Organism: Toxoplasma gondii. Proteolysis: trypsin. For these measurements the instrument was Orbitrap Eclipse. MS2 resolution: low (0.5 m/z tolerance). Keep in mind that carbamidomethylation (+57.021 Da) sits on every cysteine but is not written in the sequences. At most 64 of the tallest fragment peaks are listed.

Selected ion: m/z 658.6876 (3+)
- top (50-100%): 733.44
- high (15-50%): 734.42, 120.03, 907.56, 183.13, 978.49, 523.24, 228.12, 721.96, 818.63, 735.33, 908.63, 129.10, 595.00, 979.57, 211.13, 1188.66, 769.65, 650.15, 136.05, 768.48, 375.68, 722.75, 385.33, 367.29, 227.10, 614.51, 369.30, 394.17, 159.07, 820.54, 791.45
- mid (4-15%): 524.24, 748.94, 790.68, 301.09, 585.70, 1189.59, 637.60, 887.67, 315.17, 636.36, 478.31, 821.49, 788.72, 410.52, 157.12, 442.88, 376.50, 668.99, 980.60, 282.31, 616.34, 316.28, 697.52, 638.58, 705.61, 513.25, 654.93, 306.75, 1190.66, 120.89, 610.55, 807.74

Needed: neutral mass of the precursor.
That works out to 1973.041 Da: (m/z − 1.00728) × 3.

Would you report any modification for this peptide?
No reportable modification.

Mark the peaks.
  523.24 y5
  636.36 y6
  733.44 y7
  367.29 y7++
  820.54 y8
  907.56 y9
  978.49 y10
  1188.66 y12
  595.00 y12++
  228.12 b2
  315.17 b3
  157.12 y1-H2O
  211.13 b2-NH3
  768.48 b8-H2O
  734.42 y7 M+1
  908.63 y9 M+1
  979.57 y10 M+1
  1189.59 y12 M+1

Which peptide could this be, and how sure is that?
VQSLLASSPLASSPLSSSSR
Confidence: near certain, 99%

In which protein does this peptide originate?
Transmembrane protein (TGME49_267590, S8F244), residues 177 to 196.

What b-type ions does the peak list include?
b2 and b3.

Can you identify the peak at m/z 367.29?
m/z 367.29 is labelled y7++, which refers to the last 7 residues (PLSSSSR), charge 2+.